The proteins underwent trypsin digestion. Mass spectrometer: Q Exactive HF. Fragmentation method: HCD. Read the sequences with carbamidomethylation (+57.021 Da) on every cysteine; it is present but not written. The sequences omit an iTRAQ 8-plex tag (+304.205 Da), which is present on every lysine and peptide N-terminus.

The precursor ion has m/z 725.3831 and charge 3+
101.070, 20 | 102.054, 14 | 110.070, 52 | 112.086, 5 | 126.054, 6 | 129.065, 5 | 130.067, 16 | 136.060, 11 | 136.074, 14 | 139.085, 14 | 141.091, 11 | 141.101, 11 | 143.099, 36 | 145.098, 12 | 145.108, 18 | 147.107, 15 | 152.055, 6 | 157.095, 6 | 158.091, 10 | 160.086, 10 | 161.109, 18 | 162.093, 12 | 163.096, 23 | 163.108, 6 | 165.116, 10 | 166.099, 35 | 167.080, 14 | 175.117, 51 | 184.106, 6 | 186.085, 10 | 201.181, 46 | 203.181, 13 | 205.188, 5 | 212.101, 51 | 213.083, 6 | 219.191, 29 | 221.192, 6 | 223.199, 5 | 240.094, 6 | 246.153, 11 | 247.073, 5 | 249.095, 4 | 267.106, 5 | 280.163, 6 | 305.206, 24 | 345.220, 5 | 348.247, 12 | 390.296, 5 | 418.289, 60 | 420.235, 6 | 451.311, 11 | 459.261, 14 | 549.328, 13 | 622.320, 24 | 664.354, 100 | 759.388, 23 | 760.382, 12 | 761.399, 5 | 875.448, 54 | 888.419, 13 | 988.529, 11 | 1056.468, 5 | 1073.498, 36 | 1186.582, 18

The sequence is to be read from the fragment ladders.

Precursor neutral mass is 2173.127 Da (m/z 725.3831, charge state 3+).

Reading the y ions from the C-terminus, with water plus a proton (19.018) as the start:
y1 175.117: +156.099 = R
y2 246.153: +71.036 = A
y3 345.220: +99.067 = V
y4 459.261: +114.041 = N
y5 622.320: +163.059 = Y
y7 888.419: +266.099 = possibly E + H
y9 1073.498: +185.079 = possibly A + N, or G + Q
y10 1186.582: +113.084 = L/I
What is left from the last y ion to MH+: 987.55 = a gap of unknown composition

The b ladder begins at 1.007 (a proton) and is read from the N-terminus:
b1 418.289: +417.282 = L/I with the terminal +304.21
b2 549.328: +131.039 = M
b3 664.354: +115.026 = D
b4 761.399: +97.045 = P
b5 875.448: +114.049 = N
b6 988.529: +113.081 = L/I

From these steps alone: LMDPNLL(185.079 Da)(266.099 Da)YNVAR. L is written for L/I.

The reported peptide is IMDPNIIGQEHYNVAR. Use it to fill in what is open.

GQ accounts for the 185.079 gap (calc. 185.080).
EH accounts for the 266.099 gap (calc. 266.102).
Peptide mass: 2173.126 Da (calculated).

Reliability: 0.99
Ion assignments:
m/z 101.070: imm Q
m/z 102.054: imm E
m/z 110.070: imm H
m/z 112.086: imm R-NH3
m/z 136.074: imm Y
m/z 158.091: y1-NH3+
m/z 175.117: y1+
m/z 184.106: internal PN-CO
m/z 186.085: internal GQ
m/z 212.101: internal PN
m/z 213.083: internal DP
m/z 246.153: y2+
m/z 247.073: internal MD
m/z 249.095: internal EH-H2O
m/z 267.106: internal EH
m/z 345.220: y3+
m/z 390.296: a1+
m/z 418.289: b1+
m/z 459.261: y4+
m/z 549.328: b2+
m/z 622.320: y5+
m/z 664.354: b3+
m/z 761.399: b4+
m/z 875.448: b5+
m/z 888.419: y7+
m/z 988.529: b6+
m/z 1056.468: y9-NH3+
m/z 1073.498: y9+
m/z 1186.582: y10+